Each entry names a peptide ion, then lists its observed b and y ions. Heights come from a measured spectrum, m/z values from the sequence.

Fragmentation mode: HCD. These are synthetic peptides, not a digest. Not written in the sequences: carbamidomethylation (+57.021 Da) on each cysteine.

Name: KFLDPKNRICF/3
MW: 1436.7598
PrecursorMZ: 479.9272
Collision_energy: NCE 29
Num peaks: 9
166.086 1 y1
326.117 2 y2
419.224 3 y6²⁺
467.750 100 y7²⁺
504.282 30 b4
581.805 2 y9²⁺
655.340 5 y10²⁺
709.345 8 y5
837.440 3 y6

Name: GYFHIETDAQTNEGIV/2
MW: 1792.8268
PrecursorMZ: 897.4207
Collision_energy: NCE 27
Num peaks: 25
118.086 6 y1
221.092 4 b2
231.170 25 y2
288.192 6 y3
417.234 7 y4
505.219 25 b4
517.733 14 b9²⁺
531.277 7 y5
581.762 20 b10²⁺
618.303 42 b5
632.286 21 b11²⁺
689.307 15 b12²⁺
747.346 45 b6
753.828 99 b13²⁺
782.339 68 b14²⁺
838.881 15 b15²⁺
848.394 23 b7
963.421 51 b8
1034.458 57 b9
1162.516 100 b10
1263.564 50 b11
1377.607 18 b12
1506.650 18 b13
1563.671 41 b14
1676.755 3 b15

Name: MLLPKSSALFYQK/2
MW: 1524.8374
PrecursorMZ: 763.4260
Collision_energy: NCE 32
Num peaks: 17
147.113 17 y1
245.132 100 b2
275.171 16 y2
358.216 11 b3
438.235 17 y3
536.295 18 y9²⁺
584.822 64 y10²⁺
641.364 18 y11²⁺
670.396 5 b6
698.387 17 y5
856.456 14 y7
941.549 8 b9
943.488 43 y8
1071.583 11 y9
1168.636 78 y10
1251.681 7 b11
1281.720 9 y11

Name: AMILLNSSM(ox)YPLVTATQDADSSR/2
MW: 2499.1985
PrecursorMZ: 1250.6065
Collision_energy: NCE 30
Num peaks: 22
175.119 7 y1
203.085 34 b2
262.151 3 y2
316.169 70 b3
349.183 32 y3
429.253 46 b4
464.210 9 y4
535.247 33 y5
542.337 16 b5
650.274 20 y6
656.380 4 b6
743.412 8 b7
778.333 11 y7
879.380 30 y8
950.417 35 y9
1051.465 91 y10
1140.543 6 b10
1150.533 21 y11
1263.618 3 y12
1360.670 100 y13
1523.734 26 y14
1844.833 4 y17

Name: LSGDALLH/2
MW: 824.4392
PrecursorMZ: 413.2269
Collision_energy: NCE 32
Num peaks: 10
156.077 100 y1
201.123 18 b2
269.161 61 y2
373.172 5 b4
382.245 7 y3
444.209 26 b5
453.282 25 y4
557.293 9 b6
625.330 29 y6
712.362 53 y7

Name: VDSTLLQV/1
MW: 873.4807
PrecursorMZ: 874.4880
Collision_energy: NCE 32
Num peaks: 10
215.103 40 b2
246.145 57 y2
302.135 24 b3
359.229 37 y3
403.182 37 b4
472.313 5 y4
516.266 100 b5
573.361 1 y5
629.350 31 b6
757.409 10 b7

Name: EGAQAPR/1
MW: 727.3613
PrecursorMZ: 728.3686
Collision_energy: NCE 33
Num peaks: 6
175.119 12 y1
272.172 52 y2
343.209 30 y3
386.167 33 b4
457.204 65 b5
599.326 100 y6

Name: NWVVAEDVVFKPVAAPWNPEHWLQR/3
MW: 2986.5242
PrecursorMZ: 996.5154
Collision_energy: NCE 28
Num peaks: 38
175.119 8 y1
301.130 100 b2
303.178 3 y2
400.198 92 b3
416.262 8 y3
483.251 8 y7²⁺
499.266 15 b4
540.273 4 y8²⁺
570.303 4 b5
602.341 12 y4
681.839 23 y10²⁺
699.346 4 b6
717.357 6 y11²⁺
739.400 13 y5
752.876 3 y12²⁺
814.373 7 b7
850.936 18 y14²⁺
868.442 3 y6
913.441 7 b8
914.984 15 y15²⁺
965.495 39 y7
988.518 26 y16²⁺
1012.510 5 b9
1038.052 18 y17²⁺
1079.538 11 y8
1087.587 11 y18²⁺
1145.100 12 y19²⁺
1209.621 21 y20²⁺
1245.140 46 y21²⁺
1265.617 8 y9
1286.642 5 b22²⁺
1294.674 55 y22²⁺
1344.208 26 y23²⁺
1362.670 43 y10
1433.707 12 y11
1504.744 7 y12
1700.866 35 y14
1828.961 4 y15

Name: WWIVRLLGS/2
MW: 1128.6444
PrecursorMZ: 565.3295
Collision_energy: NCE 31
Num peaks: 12
106.050 3 y1
163.071 7 y2
373.166 23 b2
427.755 2 b6²⁺
486.250 2 b3
545.341 9 y5
644.409 31 y6
741.419 3 b5
757.493 100 y7
854.504 5 b6
943.572 29 y8
967.588 4 b7

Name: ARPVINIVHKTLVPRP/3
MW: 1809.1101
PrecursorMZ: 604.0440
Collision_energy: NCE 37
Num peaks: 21
116.071 24 y1
228.146 13 b2
369.224 18 y3
382.742 11 b7²⁺
424.267 17 b4
468.293 13 y4
474.293 23 y8²⁺
537.351 16 b5
564.854 17 b10²⁺
581.377 24 y5
615.378 10 b11²⁺
637.391 9 y11²⁺
651.394 67 b6
682.425 100 y6
764.478 40 b7
810.520 65 y7
863.546 56 b8
947.578 44 y8
1000.605 9 b9
1046.647 9 y9
1273.774 5 y11

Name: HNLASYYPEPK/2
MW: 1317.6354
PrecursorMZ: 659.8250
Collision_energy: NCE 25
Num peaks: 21
147.113 4 y1
244.166 100 y2
252.109 75 b2
365.193 23 b3
373.208 2 y3
425.198 1 b7²⁺
436.230 17 b4
470.261 41 y4
473.725 1 b8²⁺
523.262 6 b5
591.295 2 y10²⁺
633.324 11 y5
686.326 11 b6
796.388 7 y6
849.389 37 b7
883.420 23 y7
946.442 2 b8
954.457 43 y8
1067.541 61 y9
1075.484 57 b9
1181.584 57 y10